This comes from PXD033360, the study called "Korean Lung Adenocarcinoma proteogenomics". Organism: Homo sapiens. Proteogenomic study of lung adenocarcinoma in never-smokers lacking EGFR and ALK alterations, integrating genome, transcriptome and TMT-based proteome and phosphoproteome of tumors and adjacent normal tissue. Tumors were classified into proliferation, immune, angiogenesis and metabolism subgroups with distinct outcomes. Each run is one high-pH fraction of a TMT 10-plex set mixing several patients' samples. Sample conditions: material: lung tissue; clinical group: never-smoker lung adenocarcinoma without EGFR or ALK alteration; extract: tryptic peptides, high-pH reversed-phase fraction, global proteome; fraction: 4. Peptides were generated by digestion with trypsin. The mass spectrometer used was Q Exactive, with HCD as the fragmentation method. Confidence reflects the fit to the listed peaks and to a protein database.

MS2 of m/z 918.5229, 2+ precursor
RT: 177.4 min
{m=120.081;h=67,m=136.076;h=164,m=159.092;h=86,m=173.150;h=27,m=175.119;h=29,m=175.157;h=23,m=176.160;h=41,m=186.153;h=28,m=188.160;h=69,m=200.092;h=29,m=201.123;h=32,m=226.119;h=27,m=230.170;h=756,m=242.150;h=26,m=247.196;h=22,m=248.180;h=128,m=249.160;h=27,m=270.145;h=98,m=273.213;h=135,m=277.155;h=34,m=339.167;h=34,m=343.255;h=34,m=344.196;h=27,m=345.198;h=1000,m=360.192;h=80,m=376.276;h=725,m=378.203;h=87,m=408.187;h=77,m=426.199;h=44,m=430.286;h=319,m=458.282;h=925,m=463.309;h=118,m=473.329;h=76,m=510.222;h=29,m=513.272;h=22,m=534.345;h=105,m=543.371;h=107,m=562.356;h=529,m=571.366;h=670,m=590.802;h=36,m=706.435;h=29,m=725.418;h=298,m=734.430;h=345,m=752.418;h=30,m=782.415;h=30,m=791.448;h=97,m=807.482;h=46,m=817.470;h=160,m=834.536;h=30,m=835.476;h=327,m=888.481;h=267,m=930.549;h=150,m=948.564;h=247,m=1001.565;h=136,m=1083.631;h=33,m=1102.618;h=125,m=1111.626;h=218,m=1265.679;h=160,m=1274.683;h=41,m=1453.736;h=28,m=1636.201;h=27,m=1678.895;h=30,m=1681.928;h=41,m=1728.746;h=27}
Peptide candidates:
* [TMT6plex]-DLIYTLYYWK[TMT6plex]: 99%
Chemical formula: C86[13C]8H136N14[15N]2O21
Error: +2.0 ppm
From protein: Tissue factor (F3, P13726)
Protein's organism: Homo sapiens
Observed mass: 1835.031 Da
Stretches of unproven order: none
Explained peaks: 136.076 -> immonium Y, 159.092 -> immonium W, 230.170 -> whole tag, 249.160 -> internal IY-CO, 277.155 -> internal IY, 345.198 -> b1+, 360.192 -> internal IYT-H2O, 376.276 -> y1+, 378.203 -> internal IYT, 430.286 -> a2+, 458.282 -> b2+, 543.371 -> a3+, 562.356 -> y2+, 571.366 -> b3+, 706.435 -> a4+, 725.418 -> y3+, 734.430 -> b4+, 807.482 -> a5+, 817.470 -> b5-H2O+, 835.476 -> b5+, 888.481 -> y4+, 930.549 -> b6-H2O+, 948.564 -> b6+, 1001.565 -> y5+, 1083.631 -> a7+, 1102.618 -> y6+, 1111.626 -> b7+, 1265.679 -> y7+, 1274.683 -> b8+